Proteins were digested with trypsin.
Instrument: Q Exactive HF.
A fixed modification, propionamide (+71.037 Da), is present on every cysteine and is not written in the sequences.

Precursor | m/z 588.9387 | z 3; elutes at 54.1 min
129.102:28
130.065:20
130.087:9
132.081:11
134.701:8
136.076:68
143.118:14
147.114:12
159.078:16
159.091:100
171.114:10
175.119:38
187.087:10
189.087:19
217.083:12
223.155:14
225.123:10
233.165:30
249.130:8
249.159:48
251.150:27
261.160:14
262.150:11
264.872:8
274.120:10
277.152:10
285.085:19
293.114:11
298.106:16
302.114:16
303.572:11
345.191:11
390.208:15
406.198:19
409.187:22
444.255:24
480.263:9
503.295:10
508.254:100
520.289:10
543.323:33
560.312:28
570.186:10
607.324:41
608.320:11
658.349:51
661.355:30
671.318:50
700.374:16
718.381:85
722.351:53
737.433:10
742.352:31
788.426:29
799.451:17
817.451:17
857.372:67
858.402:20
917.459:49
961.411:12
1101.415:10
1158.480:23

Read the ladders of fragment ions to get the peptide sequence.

The precursor, m/z 588.9387 with charge state 3+, has neutral mass 1763.794 Da.

y series read C-terminus first; origin at water plus a proton (19.018):
y1 175.119: +156.101 = R
y2 262.150: +87.031 = S
y3 409.187: +147.037 = M(+15.99)
y5 607.324: +198.137 = a mass that would fit V + V
y6 722.351: +115.027 = D
Remaining mass between the last y ion and MH+: 1042.45 = a gap that this step does not resolve

b series, reading in from the N-terminus, initial value a proton (1.007):
b2 251.150: +250.143 = possibly H + L/I (order not shown)
b? 508.254: +257.104 = possibly A + W, or E + Q (order not shown)
b? 671.318: +163.064 = Y
b? 742.352: +71.034 = A
b? 857.372: +115.020 = D
b? 1158.480: +301.108 = possibly D + W (order not shown)

The complement of y 722.351 lies 186.09 from b 857.372: W

Putting the steps together: <250.143><257.104>YADWD<198.137>M(ox)SR. This is not a full sequence.

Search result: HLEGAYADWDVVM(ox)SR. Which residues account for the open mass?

HL accounts for the 250.143 gap (calc. 250.143).
EGA accounts for the 257.104 gap (calc. 257.101).
VV accounts for the 198.137 gap (calc. 198.137).
Total: 1763.794 Da calculated, 1763.794 Da from the precursor.

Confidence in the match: 99%
Annotated peaks:
136.076	imm(Y)
159.091	imm(W)
175.119	y1
223.155	a2
251.150	b2
262.150	y2
274.120	int DW-CO
302.114	int DW
345.191	y3-CH4SO
409.187	y3
444.255	y4-CH4SO
508.254	b5
543.323	y5-CH4SO
607.324	y5
658.349	y6-CH4SO
671.318	b6
722.351	y6
742.352	b7
857.372	b8
1158.480	b10
Probably co-isolated: IYELAAGGTAVGTGLNTR/3 at m/z 588.65, with y3 390.208, b3 406.198, y4 503.295, y5 560.312, b6 661.355, b7 718.381, y8 817.451